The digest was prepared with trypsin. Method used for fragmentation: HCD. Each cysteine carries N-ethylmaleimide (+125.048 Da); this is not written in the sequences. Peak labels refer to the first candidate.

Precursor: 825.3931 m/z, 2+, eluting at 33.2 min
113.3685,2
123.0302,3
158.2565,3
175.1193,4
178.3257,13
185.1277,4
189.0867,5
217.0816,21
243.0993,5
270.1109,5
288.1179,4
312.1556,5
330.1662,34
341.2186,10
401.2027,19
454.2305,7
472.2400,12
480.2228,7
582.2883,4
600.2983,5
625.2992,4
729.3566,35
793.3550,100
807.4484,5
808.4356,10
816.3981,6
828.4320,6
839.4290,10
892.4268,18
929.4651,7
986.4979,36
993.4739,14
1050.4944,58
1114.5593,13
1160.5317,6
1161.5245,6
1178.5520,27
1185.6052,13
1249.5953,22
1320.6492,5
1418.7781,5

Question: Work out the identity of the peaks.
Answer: 175.1193 = y_1+ +R, 480.2228 = y_4+ +SAM[+15.9949], 793.3550 = y_7+ +PSE, 892.4268 = y_8+ +V, 993.4739 = y_9+ +T, 1050.4944 = y_10+ +G, 1178.5520 = y_11+ +Q, 1249.5953 = y_12+ +A, 625.2992 = y_12++, 217.0816 = b_2+ +SE, 330.1662 = b_3+ +L, 401.2027 = b_4+ +A, 472.2400 = b_5+ +A, 600.2983 = b_6+ +Q, 729.3566 = y_7-CH4SO+, 929.4651 = y_9-CH4SO+, 986.4979 = y_10-CH4SO+, 1114.5593 = y_11-CH4SO+, 1160.5317 = y_11-H2O+, 1161.5245 = y_11-NH3+, 312.1556 = b_3-H2O+, 454.2305 = b_5-H2O+, 582.2883 = b_6-H2O+, 839.4290 = b_9-H2O+, 189.0867 = a_2+, 816.3981 = precursor-H2O++, 185.1277 = int. LA, 270.1109 = int. ESA-H2O, 288.1179 = int. ESA

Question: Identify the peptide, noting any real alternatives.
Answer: SELAAQGTVPSESAM[+15.9949]R (confidence 0.99)

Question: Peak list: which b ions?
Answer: b2, b3, b4, b5 and b6.

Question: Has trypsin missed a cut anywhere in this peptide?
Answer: No site was missed.